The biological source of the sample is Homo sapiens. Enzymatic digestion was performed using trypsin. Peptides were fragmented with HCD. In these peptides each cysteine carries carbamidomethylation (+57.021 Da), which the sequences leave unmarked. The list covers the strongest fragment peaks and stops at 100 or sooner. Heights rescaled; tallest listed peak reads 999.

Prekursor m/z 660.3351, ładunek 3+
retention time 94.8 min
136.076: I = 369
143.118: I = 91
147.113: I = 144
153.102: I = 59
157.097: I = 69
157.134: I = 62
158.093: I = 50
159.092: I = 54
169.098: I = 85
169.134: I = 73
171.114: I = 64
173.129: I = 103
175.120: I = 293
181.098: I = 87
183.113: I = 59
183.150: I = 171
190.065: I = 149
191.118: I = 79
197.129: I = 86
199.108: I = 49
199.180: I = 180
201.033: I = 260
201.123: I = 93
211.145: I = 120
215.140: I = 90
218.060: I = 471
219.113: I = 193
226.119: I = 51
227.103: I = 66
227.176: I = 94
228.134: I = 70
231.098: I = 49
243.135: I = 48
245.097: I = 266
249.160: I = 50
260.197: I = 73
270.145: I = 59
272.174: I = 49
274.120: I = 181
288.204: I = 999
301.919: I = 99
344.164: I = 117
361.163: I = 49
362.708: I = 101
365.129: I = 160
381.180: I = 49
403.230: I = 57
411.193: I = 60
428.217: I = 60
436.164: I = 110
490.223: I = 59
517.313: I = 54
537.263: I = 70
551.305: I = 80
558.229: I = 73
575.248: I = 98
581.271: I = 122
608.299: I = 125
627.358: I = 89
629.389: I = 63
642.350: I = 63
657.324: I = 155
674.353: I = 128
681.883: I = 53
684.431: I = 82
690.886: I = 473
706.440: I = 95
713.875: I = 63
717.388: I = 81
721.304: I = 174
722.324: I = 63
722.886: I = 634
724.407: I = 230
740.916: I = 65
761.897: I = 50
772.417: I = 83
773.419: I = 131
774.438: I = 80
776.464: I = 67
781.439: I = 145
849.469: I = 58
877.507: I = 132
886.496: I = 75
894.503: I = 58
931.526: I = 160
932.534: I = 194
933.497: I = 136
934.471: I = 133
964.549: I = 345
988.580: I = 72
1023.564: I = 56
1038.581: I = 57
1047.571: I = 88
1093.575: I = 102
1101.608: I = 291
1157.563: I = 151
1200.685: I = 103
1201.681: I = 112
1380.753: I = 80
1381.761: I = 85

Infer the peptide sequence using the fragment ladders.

The precursor appears at m/z 660.3351 with charge 3+; its neutral mass is 1977.983 Da.

In the y series, reading runs from the C-terminus and begins at water plus a proton (19.018):
y1 175.120: +156.102 = R
y2 288.204: +113.084 = L/I
y3 403.230: +115.026 = D
y5 629.389: +226.159 = maybe L/I + L/I
y6 776.464: +147.075 = F
y7 877.507: +101.043 = T
y8 964.549: +87.042 = S
y9 1101.608: +137.059 = H
y10 1200.685: +99.077 = V
From: last y ion; to: whole peptide (MH+); difference: 778.31 = residues left unassigned

b ladder, starting at 1.007 for a proton, read from the N-terminus:
b2 218.060: +217.053 = a gap that could be C(+57.02) + G
b3 365.129: +147.069 = F
b4 436.164: +71.035 = A

Across the two ladders, b 436.164 to the complement of y 1200.685: 343.15 = residues left unassigned

So far the sequence reads (217.053 Da)FA(343.15 Da)VHSTF(226.159 Da)DLR, with masses in place of the unread parts. L stands for leucine or isoleucine, which have the same mass.

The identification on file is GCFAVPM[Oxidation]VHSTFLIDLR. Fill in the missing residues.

217.053: GC[Carbamidomethyl], 217.052 by calculation
343.15: VPM[Oxidation], 343.157 by calculation
226.159: LI, 226.168 by calculation
Calculated mass 1977.980 Da; observed 1977.983 Da.

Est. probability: 99%
Peaks accounted for: 158.093 is y1-NH3 | 175.120 is y1 | 190.065 is a2 | 218.060 is b2 | 288.204 is y2 | 344.164 is VPM[Oxidation] internal | 365.129 is b3 | 403.230 is y3 | 436.164 is b4 | 551.305 is y9²⁺ | 629.389 is y5 | 674.353 is y11²⁺ | 690.886 is y12-CH4SO²⁺ | 713.875 is y12-H2O²⁺ | 722.886 is y12²⁺ | 772.417 is y13²⁺ | 776.464 is y6 | 877.507 is y7 | 964.549 is y8 | 1101.608 is y9 | 1200.685 is y10 | 1201.681 is y10 M+1